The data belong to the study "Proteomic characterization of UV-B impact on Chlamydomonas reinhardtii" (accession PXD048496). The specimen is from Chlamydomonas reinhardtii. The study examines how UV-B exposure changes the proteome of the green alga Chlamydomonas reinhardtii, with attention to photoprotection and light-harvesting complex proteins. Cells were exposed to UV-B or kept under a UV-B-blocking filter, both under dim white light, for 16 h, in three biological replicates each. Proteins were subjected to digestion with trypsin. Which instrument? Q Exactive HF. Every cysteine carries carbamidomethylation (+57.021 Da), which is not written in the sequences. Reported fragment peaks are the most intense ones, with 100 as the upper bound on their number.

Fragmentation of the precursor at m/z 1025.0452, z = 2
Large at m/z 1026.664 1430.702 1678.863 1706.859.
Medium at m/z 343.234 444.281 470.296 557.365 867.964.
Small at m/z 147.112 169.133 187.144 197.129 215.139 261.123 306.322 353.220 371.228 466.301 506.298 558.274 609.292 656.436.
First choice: TLTPSQFCRPLEIYPVK
Probability correct: 90%
Intensity explained: 56%
Bonds covered: 5 of 16
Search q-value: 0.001
Neutral mass: 2048.076 Da
Peaks accounted for: 147.112 -> y1; 343.234 -> y3; 506.298 -> y4; 215.139 -> b2; 1430.702 -> b12; 1706.859 -> b14; 197.129 -> b2-H2O; 187.144 -> a2; 1678.863 -> a14